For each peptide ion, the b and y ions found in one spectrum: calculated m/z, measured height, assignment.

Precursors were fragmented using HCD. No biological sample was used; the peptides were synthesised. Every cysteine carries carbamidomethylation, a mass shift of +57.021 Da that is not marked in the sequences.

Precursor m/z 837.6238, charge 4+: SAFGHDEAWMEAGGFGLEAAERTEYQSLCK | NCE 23
- 147.113: 6 y1
- 159.076: 4 b2
- 501.209: 13 b9^2
- 566.729: 15 b10^2
- 592.790: 3 y9^2
- 631.251: 38 b11^2
- 657.311: 4 y10^2
- 666.769: 11 b12^2
- 692.830: 6 y11^2
- 695.280: 5 b13^2
- 696.334: 5 y19^3
- 723.791: 6 b14^2
- 728.348: 11 y12^2
- 783.028: 6 y21^3
- 792.870: 15 y13^2
- 798.381: 6 y6
- 815.332: 17 b8
- 849.412: 14 y14^2
- 877.923: 48 y15^2
- 951.457: 20 y16^2
- 979.967: 37 y17^2
- 1001.411: 35 b9
- 1008.478: 100 y18^2
- 1043.997: 48 y19^2
- 1108.518: 34 y20^2
- 1132.452: 11 b10
- 1174.038: 7 y21^2
- 1261.494: 7 b11

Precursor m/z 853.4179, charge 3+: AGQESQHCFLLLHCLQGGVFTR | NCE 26
- 175.119: 13 y1
- 257.124: 9 b3
- 587.793: 100 y10^2
- 644.335: 37 y11^2
- 761.367: 43 b13^2
- 764.405: 46 y7
- 830.953: 38 y14^2
- 841.382: 70 b14^2
- 877.489: 53 y8
- 897.924: 45 b15^2
- 910.969: 70 y15^2
- 961.954: 26 b16^2
- 979.498: 72 y16^2
- 1037.520: 83 y9
- 1043.527: 16 y17^2
- 1087.043: 70 y18^2
- 1151.565: 42 y19^2
- 1174.579: 50 y10
- 1271.584: 43 b11
- 1384.668: 53 b12

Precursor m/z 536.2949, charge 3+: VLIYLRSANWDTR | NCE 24
- 175.119: 1 y1
- 213.160: 17 b2
- 276.167: 4 y2
- 326.244: 2 b3
- 391.194: 1 y3
- 489.307: 1 b4
- 503.247: 2 y8^2
- 559.789: 7 y9^2
- 577.273: 1 y4
- 641.320: 37 y10^2
- 691.316: 1 y5
- 697.862: 100 y11^2
- 754.404: 15 y12^2
- 849.385: 1 y7
- 916.561: 1 b8

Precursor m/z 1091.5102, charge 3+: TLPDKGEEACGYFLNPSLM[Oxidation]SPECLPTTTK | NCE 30
- 147.113: 3 y1
- 215.139: 19 b2
- 248.160: 8 y2
- 349.208: 8 y3
- 523.763: 14 y9^2
- 547.309: 70 y5
- 567.279: 4 y10^2
- 612.335: 3 b6
- 660.393: 16 y6
- 661.290: 8 b12^2
- 697.339: 4 y12^2
- 734.824: 4 b13^2
- 789.381: 100 y14^2
- 820.423: 11 y7
- 846.403: 13 y15^2
- 870.420: 5 b8
- 941.457: 5 b9
- 1046.519: 60 y9
- 1070.490: 3 b19^2
- 1101.488: 3 b10
- 1133.551: 51 y10
- 1158.510: 10 b11
- 1280.586: 33 y11
- 1321.573: 9 b12
- 1393.670: 9 y12
- 1468.641: 4 b13
- 1480.702: 7 y13
- 1577.755: 37 y14
- 1691.798: 4 y15
- 1695.768: 16 b15

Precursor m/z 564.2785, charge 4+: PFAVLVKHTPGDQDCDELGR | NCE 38
- 175.119: 44 y1
- 232.140: 55 y2
- 245.128: 56 b2
- 316.166: 74 b3
- 345.224: 83 y3
- 375.166: 3 y6^2
- 415.234: 35 b4
- 421.568: 10 b12^3
- 464.254: 3 b13^3
- 474.267: 86 y4
- 528.318: 24 b5
- 574.335: 4 b11^2
- 589.294: 100 y5
- 627.386: 5 b6
- 631.848: 5 b12^2
- 749.325: 46 y6
- 750.313: 16 y13^2
- 753.391: 9 b14^2
- 864.352: 24 y7

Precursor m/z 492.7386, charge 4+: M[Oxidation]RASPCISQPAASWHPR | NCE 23
- 175.119: 1 y1
- 272.172: 7 y2
- 280.136: 1 b5^2
- 307.828: 5 y8^3
- 341.675: 1 y5^2
- 360.152: 13 b6^2
- 377.193: 3 y6^2
- 379.525: 3 y10^3
- 409.231: 3 y3
- 412.712: 2 y7^2
- 416.694: 11 b7^2
- 460.210: 10 b8^2
- 461.238: 100 y8^2
- 462.213: 16 b4
- 502.914: 7 y13^3
- 524.239: 3 b9^2
- 525.267: 5 y9^2
- 559.266: 3 b5
- 568.783: 30 y10^2
- 595.310: 3 y4
- 625.325: 18 y11^2
- 682.342: 5 y5
- 705.341: 2 y12^2
- 719.296: 29 b6
- 753.379: 8 y6
- 824.416: 4 y7
- 832.380: 7 b7
- 919.412: 1 b8
- 921.469: 17 y8
- 1047.471: 2 b9

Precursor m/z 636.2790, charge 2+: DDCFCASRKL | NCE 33
- 132.102: 11 y1
- 231.061: 16 b2
- 260.197: 7 y2
- 367.703: 5 y6^2
- 391.092: 50 b3
- 416.298: 7 y3
- 441.237: 8 y7^2
- 503.330: 26 y4
- 521.252: 31 y8^2
- 538.160: 4 b4
- 574.367: 49 y5
- 578.766: 10 y9^2
- 734.398: 100 y6
- 881.466: 55 y7
- 1012.361: 4 b8
- 1041.497: 12 y8

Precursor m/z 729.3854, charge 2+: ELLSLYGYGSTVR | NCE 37
- 175.119: 38 y1
- 243.134: 69 b2
- 443.250: 11 b4
- 519.289: 26 y5
- 682.352: 19 y6
- 739.373: 85 y7
- 902.437: 100 y8
- 1015.521: 39 y9
- 1102.553: 63 y10
- 1215.637: 25 y11

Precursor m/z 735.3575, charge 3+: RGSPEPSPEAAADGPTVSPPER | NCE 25
- 175.119: 10 y1
- 249.637: 9 y4^2
- 301.162: 7 b3
- 441.738: 53 y8^2
- 469.222: 19 b9^2
- 470.248: 12 y9^2
- 498.267: 89 y4
- 504.741: 62 b10^2
- 527.257: 32 b5
- 540.259: 57 b11^2
- 563.280: 7 y11^2
- 575.778: 17 b12^2
- 585.299: 100 y5
- 598.799: 7 y12^2
- 624.310: 10 b6
- 633.291: 7 b13^2
- 661.802: 15 b14^2
- 684.367: 25 y6
- 711.342: 47 b7
- 747.365: 11 y15^2
- 760.852: 9 b16^2
- 785.415: 10 y7
- 810.387: 7 b17^2
- 853.903: 16 b18^2
- 882.468: 42 y8
- 937.437: 21 b9
- 939.489: 31 y9
- 1008.474: 18 b10
- 1054.516: 33 y10
- 1079.512: 18 b11
- 1125.553: 14 y11
- 1150.549: 17 b12
- 1265.576: 16 b13
- 1322.597: 26 b14

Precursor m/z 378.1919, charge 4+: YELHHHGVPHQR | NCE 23
- 175.119: 5 y1
- 269.148: 53 y4^2
- 277.484: 26 y7^3
- 293.113: 20 b2
- 303.178: 21 y2
- 323.171: 24 y8^3
- 340.661: 5 b5^2
- 368.857: 32 y9^3
- 406.197: 6 b3
- 406.551: 100 y10^3
- 409.191: 5 b6^2
- 415.723: 31 y7^2
- 440.236: 13 y3
- 449.566: 64 y11^3
- 484.252: 18 y8^2
- 487.236: 5 b8^2
- 537.289: 43 y4
- 543.256: 5 b4
- 552.782: 8 y9^2
- 693.379: 6 y6

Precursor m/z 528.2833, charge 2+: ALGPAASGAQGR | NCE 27
- 175.119: 9 y1
- 185.128: 13 b2
- 242.150: 14 b3
- 407.712: 70 y9^2
- 410.240: 6 b5
- 431.236: 4 y4
- 436.223: 100 y10^2
- 481.277: 9 b6
- 488.258: 24 y5
- 492.765: 14 y11^2
- 575.290: 50 y6
- 646.327: 33 y7
- 717.364: 17 y8
- 814.417: 10 y9
- 871.438: 26 y10